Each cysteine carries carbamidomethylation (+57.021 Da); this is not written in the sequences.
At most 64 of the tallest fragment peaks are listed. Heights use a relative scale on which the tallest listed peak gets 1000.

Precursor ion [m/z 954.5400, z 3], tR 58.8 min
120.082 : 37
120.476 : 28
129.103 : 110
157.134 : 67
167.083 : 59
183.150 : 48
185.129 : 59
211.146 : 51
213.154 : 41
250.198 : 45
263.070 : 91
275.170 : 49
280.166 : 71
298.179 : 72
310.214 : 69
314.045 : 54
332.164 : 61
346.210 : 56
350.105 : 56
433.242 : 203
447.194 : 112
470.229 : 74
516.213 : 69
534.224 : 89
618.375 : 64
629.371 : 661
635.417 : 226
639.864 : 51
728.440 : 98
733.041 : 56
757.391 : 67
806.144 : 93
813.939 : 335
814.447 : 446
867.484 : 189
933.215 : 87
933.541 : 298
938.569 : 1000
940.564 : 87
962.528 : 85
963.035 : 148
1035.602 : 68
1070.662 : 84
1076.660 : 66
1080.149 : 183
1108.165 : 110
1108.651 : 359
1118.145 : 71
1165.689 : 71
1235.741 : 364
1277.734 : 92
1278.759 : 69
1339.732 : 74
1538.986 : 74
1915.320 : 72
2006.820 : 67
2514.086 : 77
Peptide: ALM[Oxidation]DSLGPEWRLKLPSIPLVPVSAQK, almost certain, 99%
Modified residues: oxidation on M3 | Elemental formula: C131H217N33O36S | Calculated monoisotopic mass: 2860.5885 Da | Precursor mass error: +3.4 ppm | Matched intensity: 63% | Protein match: Mitochondrial import receptor subunit TOM34 (TOMM34, Q15785) | Order not shown by the fragments: A1-L2, G7-K13, P15-I17, P18-L19, P21-V22, Q25-K26
Peak identities:
129.103  y1-18
157.134  a2
183.150  int. LP-28
185.129  b2
211.146  int. LP
263.070  int. M[Oxidation]D
275.170  y2
280.166  int. LPS-18
298.179  int. LPS
310.214  int. PLV
332.164  b3
346.210  y3
350.105  int. M[Oxidation]DS
433.242  y4
447.194  b4
470.229  b5-64
516.213  b5-18
534.224  b5
618.375  y12(2+)
629.371  y6
728.440  y7
757.391  b13(2+)
813.939  b14(2+)
814.447  b14(2+)+i
938.569  y9
962.528  b17(2+)
963.035  b17(2+)+i
1108.165  y20(2+)
1235.741  y12

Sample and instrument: The sample comes from Homo sapiens. Cleaved with trypsin. Fragmentation: HCD.